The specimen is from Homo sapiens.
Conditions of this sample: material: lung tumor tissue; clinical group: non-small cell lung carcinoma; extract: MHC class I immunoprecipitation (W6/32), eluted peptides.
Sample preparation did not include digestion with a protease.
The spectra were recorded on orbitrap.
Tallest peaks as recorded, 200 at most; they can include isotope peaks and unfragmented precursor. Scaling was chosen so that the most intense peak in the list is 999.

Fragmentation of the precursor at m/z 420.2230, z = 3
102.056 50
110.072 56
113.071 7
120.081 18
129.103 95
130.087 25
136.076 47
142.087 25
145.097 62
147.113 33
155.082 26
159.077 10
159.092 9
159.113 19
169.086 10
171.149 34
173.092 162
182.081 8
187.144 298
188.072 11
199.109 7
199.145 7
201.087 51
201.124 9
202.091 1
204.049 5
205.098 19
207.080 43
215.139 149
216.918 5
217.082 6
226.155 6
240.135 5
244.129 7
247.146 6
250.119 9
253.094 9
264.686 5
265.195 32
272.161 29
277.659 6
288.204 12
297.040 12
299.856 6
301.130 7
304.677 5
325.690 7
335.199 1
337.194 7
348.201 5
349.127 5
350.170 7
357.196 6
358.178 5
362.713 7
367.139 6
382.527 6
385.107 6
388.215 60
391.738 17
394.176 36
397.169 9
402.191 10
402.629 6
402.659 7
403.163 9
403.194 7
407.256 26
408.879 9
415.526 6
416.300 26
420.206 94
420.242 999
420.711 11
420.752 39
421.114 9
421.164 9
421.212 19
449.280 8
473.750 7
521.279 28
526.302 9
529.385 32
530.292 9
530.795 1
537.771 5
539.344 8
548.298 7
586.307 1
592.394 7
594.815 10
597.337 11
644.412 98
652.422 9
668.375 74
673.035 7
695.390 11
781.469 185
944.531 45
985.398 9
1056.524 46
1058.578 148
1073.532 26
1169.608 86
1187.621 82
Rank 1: AENYHDIKRI
Chance of being right: 99%
Mods: none; Chemical formula: C55H87N17O17; Monoisotopic mass: 1257.6466 Da; Precursor error: +0.5 ppm; Matched intensity: 30%; Backbone bonds with an ion: 8 of 9; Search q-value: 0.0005; Source protein: Spectrin beta chain, non-erythrocytic 1 (SPTBN1, Q01082); Neutral mass: 1257.647 Da; Residues the ladder does not order: R9-I10
Identified fragments: y2 = 288.204, y3 = 416.300, y4 = 529.385, y4²⁺ = 265.195, y5 = 644.412, y6 = 781.469, y7 = 944.531, y8 = 1058.578, y9 = 1187.621, b2 = 201.087, y8-NH3²⁺ = 521.279, y9-H2O = 1169.608, a2 = 173.092, int HD = 253.094, int YH = 301.130, imm. E = 102.056, imm. H = 110.072, imm. Y = 136.076, b2 13C = 202.091